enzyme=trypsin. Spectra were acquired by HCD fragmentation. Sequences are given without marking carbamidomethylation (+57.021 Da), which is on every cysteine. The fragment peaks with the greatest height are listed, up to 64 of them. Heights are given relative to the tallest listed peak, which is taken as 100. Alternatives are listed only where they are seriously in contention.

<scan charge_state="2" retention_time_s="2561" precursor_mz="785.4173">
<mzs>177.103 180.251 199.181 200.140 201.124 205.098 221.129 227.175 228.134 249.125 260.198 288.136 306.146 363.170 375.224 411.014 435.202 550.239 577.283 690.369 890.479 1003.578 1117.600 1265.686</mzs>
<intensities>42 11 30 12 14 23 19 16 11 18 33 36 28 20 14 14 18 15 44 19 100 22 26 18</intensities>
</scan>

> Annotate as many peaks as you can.
260.20 y2 +IK | 375.22 y3 +D | 577.28 y5 +SD | 690.37 y6 +L | 890.48 y8 +SL | 1003.58 y9 +I | 1117.60 y10 +N | 205.10 b2 +GF | 306.15 b3 +T | 288.14 b3-H2O | 435.20 b4-H2O | 550.24 b5-NH3 | 177.10 a2 | 199.18 int. LL-CO | 200.14 int. NI-CO | 201.12 int. IS | 221.13 int. FT-CO | 227.18 int. LL | 228.13 int. NI | 249.13 int. FT | 363.17 int. TFN

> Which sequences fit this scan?
GFTFNISLLSDDIK, 0.99

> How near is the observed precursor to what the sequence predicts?
Since the calculated m/z is 785.4116, the error works out to +7.3 ppm.

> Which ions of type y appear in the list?
y2, y3, y5, y6, y8, y9 and y10.

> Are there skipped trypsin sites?
The peptide contains none.

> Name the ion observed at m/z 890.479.
m/z 890.479, ion y8, the last 8 residues (SLLSDDIK), charge 1+.